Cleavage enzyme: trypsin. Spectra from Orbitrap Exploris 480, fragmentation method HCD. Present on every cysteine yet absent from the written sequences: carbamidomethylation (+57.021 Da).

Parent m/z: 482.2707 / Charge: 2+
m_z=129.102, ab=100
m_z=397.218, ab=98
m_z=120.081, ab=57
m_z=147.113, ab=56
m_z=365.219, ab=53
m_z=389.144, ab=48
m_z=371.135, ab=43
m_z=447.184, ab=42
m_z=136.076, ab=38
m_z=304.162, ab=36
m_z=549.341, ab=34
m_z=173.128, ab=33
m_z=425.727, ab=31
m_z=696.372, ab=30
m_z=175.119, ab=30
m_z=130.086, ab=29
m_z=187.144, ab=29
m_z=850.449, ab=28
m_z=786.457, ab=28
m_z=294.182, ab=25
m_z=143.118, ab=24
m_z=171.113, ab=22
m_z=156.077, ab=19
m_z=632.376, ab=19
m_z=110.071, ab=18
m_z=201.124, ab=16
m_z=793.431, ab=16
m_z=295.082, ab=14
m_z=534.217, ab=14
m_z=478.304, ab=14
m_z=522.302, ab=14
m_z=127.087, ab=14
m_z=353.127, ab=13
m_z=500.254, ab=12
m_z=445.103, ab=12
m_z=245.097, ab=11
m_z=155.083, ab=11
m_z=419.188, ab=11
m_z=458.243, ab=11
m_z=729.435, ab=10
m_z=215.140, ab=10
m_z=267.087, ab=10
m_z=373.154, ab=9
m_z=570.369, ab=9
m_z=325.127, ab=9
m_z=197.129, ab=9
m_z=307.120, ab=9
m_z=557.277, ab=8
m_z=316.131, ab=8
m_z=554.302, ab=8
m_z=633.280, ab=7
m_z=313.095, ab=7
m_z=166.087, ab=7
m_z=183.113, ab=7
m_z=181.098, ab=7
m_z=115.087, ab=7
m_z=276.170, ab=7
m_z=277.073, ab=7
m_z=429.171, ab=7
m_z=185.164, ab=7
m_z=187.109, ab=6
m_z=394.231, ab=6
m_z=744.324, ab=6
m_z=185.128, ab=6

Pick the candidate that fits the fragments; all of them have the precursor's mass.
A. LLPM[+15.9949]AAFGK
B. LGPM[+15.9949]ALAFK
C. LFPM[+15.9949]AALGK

Candidate B: LGPM[+15.9949]ALAFK. Matched b and y ions stand at 3 for A, 11 for B and 3 for C.

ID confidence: 0.99
Peak assignments:
* 129.10 = y(1)-H2O
* 397.22 = y(7)++
* 120.08 = imm(F)
* 147.11 = y(1)
* 365.22 = y(3)
* 549.34 = y(5)
* 425.73 = y(8)++
* 696.37 = y(6)
* 130.09 = y(1)-NH3
* 850.45 = y(8)
* 786.46 = y(8)-CH4SO
* 294.18 = y(2)
* 143.12 = a(2)
* 171.11 = b(2)
* 632.38 = y(6)-CH4SO
* 793.43 = y(7)
* 478.30 = y(4)
* 500.25 = internal PM[+15.9949]ALA
* 729.44 = y(7)-CH4SO
* 373.15 = internal GPM[+15.9949]A
* 316.13 = internal PM[+15.9949]A
* 276.17 = y(2)-H2O